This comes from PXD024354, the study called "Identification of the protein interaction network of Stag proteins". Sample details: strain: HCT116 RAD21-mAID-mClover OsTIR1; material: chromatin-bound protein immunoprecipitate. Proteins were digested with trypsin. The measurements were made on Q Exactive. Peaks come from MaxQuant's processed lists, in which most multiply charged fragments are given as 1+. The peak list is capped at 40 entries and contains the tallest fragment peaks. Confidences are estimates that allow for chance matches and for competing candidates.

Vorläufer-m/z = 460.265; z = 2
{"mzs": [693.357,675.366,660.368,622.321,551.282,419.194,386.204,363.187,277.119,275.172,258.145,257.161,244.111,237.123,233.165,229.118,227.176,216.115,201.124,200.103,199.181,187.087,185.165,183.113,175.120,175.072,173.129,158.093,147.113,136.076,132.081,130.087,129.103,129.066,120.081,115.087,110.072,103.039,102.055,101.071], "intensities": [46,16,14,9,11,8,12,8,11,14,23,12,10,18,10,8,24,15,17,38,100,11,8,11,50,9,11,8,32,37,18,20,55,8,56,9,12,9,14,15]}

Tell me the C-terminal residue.
That is lysine (K).

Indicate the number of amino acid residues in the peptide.
The peptide is 8 residues long.

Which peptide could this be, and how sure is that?
LIAAFEQK
ID confidence: 99%

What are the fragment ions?
101.071: imm(Q), 102.055: imm(E), 120.081: imm(F), 129.103: y1-18, 130.087: y1-17, 147.113: y1, 199.181: a2, 227.176: b2, 257.161: y2-18, 258.145: y2-17, 275.172: y2, 277.119: int(FE), 386.204: y3-18, 419.194: int(AAFE), 551.282: y4, 622.321: y5, 693.357: y6

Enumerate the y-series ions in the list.
y1, y2, y4, y5 and y6.

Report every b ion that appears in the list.
b2.

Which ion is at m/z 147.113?
Assignment for m/z 147.113: y1, i.e. the last residue (K), charge 1+.

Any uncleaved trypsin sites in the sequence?
Count: 0.